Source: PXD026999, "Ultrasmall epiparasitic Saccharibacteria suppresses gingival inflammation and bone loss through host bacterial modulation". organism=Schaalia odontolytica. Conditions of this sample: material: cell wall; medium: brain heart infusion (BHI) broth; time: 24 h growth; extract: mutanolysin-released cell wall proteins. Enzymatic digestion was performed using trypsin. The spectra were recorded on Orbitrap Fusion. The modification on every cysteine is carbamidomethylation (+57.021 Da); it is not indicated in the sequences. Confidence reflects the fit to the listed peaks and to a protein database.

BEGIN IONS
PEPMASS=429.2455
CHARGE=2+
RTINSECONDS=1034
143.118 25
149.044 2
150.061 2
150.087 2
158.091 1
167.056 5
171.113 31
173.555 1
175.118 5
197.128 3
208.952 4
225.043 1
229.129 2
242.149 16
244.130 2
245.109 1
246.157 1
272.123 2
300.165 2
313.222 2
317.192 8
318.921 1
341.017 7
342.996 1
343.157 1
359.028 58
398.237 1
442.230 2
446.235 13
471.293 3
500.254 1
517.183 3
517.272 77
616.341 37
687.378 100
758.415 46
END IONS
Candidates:
1. VAAVAEAAR [confident, 99%]
PTMs: none | Elemental formula: C36H64N12O12 | Calculated mass: 856.4767 Da | Matched intensity: 78% | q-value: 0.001 | Source protein: Large ribosomal subunit protein uL18 (rplR, A0A6N2SFZ5) | Protein's organism: Schaalia odontolytica | Order taken from the database: none
Fragment assignments: 143.118 is a2; 158.091 is y1-NH3; 171.113 is b2; 175.118 is y1; 229.129 is y2-NH3; 242.149 is b3; 246.157 is y2; 272.123 is internal AEA; 300.165 is y3-NH3; 317.192 is y3; 446.235 is y4; 517.272 is y5; 616.341 is y6; 687.378 is y7; 758.415 is y8